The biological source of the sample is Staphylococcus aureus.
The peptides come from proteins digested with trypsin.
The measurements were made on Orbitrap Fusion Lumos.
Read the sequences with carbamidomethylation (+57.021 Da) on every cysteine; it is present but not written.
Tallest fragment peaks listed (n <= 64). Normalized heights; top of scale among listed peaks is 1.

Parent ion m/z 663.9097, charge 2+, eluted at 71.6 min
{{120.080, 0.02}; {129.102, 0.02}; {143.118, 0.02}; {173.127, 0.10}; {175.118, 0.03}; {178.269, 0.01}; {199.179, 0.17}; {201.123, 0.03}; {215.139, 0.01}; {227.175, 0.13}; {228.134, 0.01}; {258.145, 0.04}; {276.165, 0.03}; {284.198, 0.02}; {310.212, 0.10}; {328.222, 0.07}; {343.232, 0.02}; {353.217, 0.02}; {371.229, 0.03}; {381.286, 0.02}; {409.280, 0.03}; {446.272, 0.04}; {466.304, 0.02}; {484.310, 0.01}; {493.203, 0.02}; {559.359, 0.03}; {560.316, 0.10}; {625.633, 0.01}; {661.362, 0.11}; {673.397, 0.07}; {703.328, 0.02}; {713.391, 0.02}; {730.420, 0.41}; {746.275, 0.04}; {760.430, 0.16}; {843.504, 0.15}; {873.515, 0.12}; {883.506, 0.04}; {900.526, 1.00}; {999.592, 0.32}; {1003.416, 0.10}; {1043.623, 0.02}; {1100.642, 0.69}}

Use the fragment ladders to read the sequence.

The uncharged mass of the precursor at m/z 663.9097 (2+) is 1325.805 Da.

In the y series, reading runs from the C-terminus and begins at water plus a proton (19.018):
y1 175.118: +156.100 = R
y2 276.165: +101.047 = T
y 446.272: +170.107 = a gap that could be A + V, or G + L/I
y 559.359: +113.087 = L/I
y 673.397: +114.038 = N
y 730.420: +57.023 = G
y 843.504: +113.084 = L/I
y 900.526: +57.022 = G
y 999.592: +99.066 = V
y 1100.642: +101.050 = T
Intact peptide (MH+) less the final y ion: 226.17 = a gap consistent with L/I + L/I

Starting from a proton (1.007), the b series reads from the N-terminus:
b2 227.175: +226.168 = a gap consistent with L/I + L/I
b3 328.222: +101.047 = T
b 484.310: +156.088 = a gap that could be R, or G + V

Partial sequence: [226.168]TVGLGNL[170.107]TR. Each L may be isoleucine.

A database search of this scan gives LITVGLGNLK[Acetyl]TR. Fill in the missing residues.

226.168 Da is LI, whose residues add up to 226.168.
170.107 Da is K[Acetyl], whose residues add up to 170.106.
Its calculated mass is 1325.803 Da, and the precursor gives 1325.805.

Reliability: 90%
Annotation: y1 at 175.12 | y2 at 276.17 | y3 at 446.27 | y4 at 559.36 | y5 at 673.40 | y6 at 730.42 | y7 at 843.50 | y8 at 900.53 | y9 at 999.59 | y10 at 1100.64 | b2 at 227.18 | b3 at 328.22 | b5 at 484.31 | y6-NH3 at 713.39 | y8-NH3 at 883.51 | b3-H2O at 310.21 | b4-H2O at 409.28 | b5-H2O at 466.30 | a2 at 199.18 | internal TV-CO at 173.13 | internal TV at 201.12 | internal IT at 215.14 | internal NL at 228.13 | internal TVG at 258.15 | internal LK[Acetyl] at 284.20 | internal ITVG at 371.23 | K(ac) immonium at 143.12